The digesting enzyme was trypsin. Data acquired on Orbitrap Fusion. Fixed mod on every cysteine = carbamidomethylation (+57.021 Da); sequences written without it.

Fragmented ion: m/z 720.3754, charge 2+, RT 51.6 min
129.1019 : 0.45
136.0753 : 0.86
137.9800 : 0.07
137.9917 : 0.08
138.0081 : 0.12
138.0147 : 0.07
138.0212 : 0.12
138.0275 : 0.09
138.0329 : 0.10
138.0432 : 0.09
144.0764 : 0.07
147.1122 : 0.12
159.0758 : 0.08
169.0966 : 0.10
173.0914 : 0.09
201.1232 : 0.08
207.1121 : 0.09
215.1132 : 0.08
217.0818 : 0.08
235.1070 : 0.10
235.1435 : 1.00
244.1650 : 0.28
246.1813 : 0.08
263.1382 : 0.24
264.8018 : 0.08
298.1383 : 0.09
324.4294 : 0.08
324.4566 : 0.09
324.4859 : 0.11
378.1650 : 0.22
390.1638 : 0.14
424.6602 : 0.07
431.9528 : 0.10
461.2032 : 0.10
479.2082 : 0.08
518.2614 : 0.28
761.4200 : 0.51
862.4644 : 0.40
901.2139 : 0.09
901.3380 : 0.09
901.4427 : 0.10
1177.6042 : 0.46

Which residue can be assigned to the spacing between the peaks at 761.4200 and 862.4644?
The difference is 101.0444, which corresponds to threonine (T), residue mass 101.0477.

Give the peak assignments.
147.1122 y1 +K
244.1650 y2 +P
761.4200 y6
862.4644 y7 +T
1177.6042 y10 +DTV
263.1382 b2 +YV
378.1650 b3 +D
479.2082 b4 +T
129.1019 y1-H2O
461.2032 b4-H2O
235.1435 a2
201.1232 internal TV
217.0818 internal DT
390.1638 internal PEY
518.2614 internal PEYK
136.0753 immonium Y

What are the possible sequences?
YVDTVTPEYKPK - 99%

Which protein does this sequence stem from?
ATP synthase subunit d, mitochondrial (CAMPLR22A2D_LOCUS2925, A0A9R1EUU0), residues 90 to 101; number of other genes with the same peptide: 1.

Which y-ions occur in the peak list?
y1, y2, y6, y7 and y10.